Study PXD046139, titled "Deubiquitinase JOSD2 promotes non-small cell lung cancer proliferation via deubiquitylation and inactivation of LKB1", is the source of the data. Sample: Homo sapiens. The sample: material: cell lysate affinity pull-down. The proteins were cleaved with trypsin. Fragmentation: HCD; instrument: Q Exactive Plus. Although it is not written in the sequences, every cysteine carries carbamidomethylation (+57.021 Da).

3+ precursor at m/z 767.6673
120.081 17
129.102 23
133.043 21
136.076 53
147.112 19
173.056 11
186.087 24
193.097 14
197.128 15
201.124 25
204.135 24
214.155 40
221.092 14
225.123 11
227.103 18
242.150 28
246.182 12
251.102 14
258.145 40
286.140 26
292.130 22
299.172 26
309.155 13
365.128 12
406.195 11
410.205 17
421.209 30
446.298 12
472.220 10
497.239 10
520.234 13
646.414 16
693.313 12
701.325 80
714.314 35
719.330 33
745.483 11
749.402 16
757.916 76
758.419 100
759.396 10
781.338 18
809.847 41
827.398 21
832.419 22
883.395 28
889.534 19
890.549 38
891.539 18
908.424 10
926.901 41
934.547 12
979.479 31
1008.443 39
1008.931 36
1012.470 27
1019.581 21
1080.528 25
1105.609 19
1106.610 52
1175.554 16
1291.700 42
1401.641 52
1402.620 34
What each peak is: 120.081: Imm-F | 129.102: y(1)-H2O | 133.043: Imm-C(cam) | 136.076: Imm-Y | 147.112: y(1) | 173.056: b(2) | 204.135: y(2) | 258.145: a(3) | 286.140: b(3) | 292.130: internal-SFG | 299.172: internal-GQL | 365.128: internal-FGC | 406.195: y(4) | 520.234: y(5) | 701.325: y(13)++ | 714.314: y(7) | 781.338: y(14)++ | 809.847: y(15)++ | 827.398: y(8) | 883.395: y(16)++ | 926.901: y(17)++ | 1008.443: y(18)++ | 1012.470: y(10) | 1175.554: y(11) | 1401.641: y(13)
Best candidate: GN[Deamidated]LYSFGCPEYGQLGHNSDGK, probability 0.98
Chemical formula: C99H141N27O35S; Theoretical neutral mass: 2299.9804 Da; Backbone bonds with an ion: 15 of 20; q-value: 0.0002; Species: Homo sapiens; Measured neutral mass: 2299.980 Da; Stretches of unproven order: G1-N2, P9-E10, G12-Q13, G15-H16, S18-D19